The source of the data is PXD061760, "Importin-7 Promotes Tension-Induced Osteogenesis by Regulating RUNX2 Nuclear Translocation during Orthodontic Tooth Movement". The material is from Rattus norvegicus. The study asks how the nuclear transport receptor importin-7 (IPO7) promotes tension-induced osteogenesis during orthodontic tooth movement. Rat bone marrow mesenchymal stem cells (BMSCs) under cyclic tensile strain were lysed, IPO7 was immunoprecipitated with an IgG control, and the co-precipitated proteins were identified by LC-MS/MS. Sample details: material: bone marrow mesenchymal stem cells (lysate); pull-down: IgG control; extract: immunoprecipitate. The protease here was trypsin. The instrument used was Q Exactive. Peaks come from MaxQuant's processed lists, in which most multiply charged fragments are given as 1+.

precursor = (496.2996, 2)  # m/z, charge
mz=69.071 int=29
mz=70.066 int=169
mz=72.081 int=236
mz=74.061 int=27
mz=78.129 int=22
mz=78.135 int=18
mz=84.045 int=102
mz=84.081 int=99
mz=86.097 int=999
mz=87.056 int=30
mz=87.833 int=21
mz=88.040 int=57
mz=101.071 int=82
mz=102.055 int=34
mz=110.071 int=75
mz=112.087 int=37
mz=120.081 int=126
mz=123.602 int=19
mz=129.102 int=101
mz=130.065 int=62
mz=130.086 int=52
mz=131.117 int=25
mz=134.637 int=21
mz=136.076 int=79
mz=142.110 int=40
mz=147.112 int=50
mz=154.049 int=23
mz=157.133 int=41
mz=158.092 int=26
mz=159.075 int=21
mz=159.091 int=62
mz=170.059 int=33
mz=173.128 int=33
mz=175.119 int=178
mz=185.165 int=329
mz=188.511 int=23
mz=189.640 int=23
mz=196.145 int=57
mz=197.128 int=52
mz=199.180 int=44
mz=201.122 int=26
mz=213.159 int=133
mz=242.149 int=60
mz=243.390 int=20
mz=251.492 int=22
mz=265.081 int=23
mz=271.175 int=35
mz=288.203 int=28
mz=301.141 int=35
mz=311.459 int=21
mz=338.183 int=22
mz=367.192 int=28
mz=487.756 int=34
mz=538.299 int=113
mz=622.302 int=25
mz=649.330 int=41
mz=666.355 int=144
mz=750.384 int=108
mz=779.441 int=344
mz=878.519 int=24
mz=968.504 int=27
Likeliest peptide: IVLQSYLR
Confidence: low
Lower-ranked matches: LVIQSYIR - low
Leucine and isoleucine cannot be told apart here.
Assignments (top candidate):
175.119: y1
288.203: y2
538.299: y4
666.355: y5
779.441: y6
213.159: b2
158.092: y1-NH3
271.175: y2-NH3
649.330: y5-NH3
185.165: a2
242.149: internal LQ
72.081: immonium V
84.045: immonium Q-NH3
86.097: immonium L/I
101.071: immonium Q
112.087: immonium R-NH3
136.076: immonium Y